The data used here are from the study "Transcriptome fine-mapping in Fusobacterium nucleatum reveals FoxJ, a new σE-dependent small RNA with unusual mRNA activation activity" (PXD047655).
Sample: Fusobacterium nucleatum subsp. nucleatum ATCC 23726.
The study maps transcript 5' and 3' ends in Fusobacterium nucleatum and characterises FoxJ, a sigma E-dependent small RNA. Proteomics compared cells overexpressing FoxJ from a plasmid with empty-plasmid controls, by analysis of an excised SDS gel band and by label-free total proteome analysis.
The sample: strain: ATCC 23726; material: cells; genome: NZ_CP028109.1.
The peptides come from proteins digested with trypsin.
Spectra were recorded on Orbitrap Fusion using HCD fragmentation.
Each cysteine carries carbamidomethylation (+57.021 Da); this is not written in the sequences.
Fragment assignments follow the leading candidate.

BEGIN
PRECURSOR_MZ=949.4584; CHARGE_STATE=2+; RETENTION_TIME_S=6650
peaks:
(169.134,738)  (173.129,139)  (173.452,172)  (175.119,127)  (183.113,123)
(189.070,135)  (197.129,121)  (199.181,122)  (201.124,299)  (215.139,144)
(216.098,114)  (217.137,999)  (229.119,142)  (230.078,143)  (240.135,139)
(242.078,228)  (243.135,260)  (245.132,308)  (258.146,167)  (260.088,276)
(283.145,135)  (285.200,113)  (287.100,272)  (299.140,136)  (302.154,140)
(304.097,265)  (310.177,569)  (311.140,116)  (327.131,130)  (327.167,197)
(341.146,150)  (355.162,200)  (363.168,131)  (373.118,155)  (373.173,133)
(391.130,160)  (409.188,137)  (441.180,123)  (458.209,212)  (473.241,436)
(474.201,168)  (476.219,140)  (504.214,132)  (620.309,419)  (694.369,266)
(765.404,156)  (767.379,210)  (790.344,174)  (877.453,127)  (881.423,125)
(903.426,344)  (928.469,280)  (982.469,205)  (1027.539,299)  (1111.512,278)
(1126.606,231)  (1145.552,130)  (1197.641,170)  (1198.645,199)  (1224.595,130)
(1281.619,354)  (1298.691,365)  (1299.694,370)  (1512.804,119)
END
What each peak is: 310.18: y2; 473.24: y3; 620.31: y4; 767.38: y5; 881.42: y6; 982.47: y7; 1111.51: y8; 1224.60: y9; 1281.62: y10; 245.13: b2; 302.15: b3; 504.21: b5; 217.14: a2; 476.22: a5; 240.14: internal SLG-H2O; 242.08: internal GDS-H2O; 258.15: internal SLG; 260.09: internal GDS; 304.10: internal MGD; 363.17: internal TNF; 373.17: internal GDSL; 391.13: internal MGDS; 409.19: internal NFF; 458.21: internal FFY; 474.20: internal FYY
Match: IMGDSLGIETNFFYYK
Assignment confidence: very strong, 99%
PTMs: none
Theoretical neutral mass: 1896.8968 Da
Mass error: +2.9 ppm
Explained intensity: 46%
Source protein: NMT1/THI5-like protein (HMPREF0397_0386, D5RB01)
Location: 198-213
Species: Fusobacterium nucleatum
Measured neutral mass: 1896.902 Da
Residues the ladder does not order: I1-M2, D4-S5, Y15-K16